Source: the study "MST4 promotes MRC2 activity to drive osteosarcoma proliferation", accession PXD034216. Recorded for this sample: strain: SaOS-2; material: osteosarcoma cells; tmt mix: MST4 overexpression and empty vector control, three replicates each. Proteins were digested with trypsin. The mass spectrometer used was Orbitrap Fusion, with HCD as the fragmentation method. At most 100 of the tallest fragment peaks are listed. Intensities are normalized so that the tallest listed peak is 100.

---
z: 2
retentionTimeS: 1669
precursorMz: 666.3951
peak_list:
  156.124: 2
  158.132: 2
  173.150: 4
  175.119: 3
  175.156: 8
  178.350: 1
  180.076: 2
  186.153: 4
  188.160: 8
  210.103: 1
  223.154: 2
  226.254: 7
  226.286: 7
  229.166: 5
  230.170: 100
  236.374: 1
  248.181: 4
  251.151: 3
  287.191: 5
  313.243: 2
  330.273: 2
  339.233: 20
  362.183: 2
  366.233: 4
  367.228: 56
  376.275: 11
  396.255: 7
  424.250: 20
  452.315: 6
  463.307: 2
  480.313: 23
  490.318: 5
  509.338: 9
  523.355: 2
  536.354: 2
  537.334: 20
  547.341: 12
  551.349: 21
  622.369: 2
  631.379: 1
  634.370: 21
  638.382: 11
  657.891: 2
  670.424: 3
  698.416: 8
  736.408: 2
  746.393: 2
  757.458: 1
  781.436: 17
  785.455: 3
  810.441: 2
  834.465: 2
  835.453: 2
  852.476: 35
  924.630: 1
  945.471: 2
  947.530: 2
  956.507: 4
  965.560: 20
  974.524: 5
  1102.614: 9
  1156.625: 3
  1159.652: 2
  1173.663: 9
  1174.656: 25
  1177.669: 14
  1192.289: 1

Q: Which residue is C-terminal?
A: Lysine (K).

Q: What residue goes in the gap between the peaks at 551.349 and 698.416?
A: The gap is 147.067, which matches phenylalanine (F), residue mass 147.068.

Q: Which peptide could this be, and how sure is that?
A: [+229.1629]-HIAFSGNK[+229.1629]
How sure: 99%

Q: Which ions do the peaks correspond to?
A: 230.170: tag ion, 339.233: a1, 367.228: b1, 376.275: y1, 452.315: a2, 480.313: b2, 490.318: y2, 523.355: a3, 547.341: y3, 551.349: b3, 634.370: y4, 670.424: a4, 698.416: b4, 757.458: a5, 781.436: y5, 785.455: b5, 834.465: y6-H2O, 835.453: y6-NH3, 852.476: y6, 956.507: b7, 965.560: y7

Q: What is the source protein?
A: Large ribosomal subunit protein uL13m (MRPL13, Q9BYD1), residues 64 to 71.

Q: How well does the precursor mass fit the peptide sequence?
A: Referenced to the computed m/z of 666.3954, the error is -0.5 ppm.

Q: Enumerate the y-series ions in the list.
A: y1, y2, y3, y4, y5, y6 and y7.

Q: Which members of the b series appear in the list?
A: b1, b2, b3, b4, b5 and b7.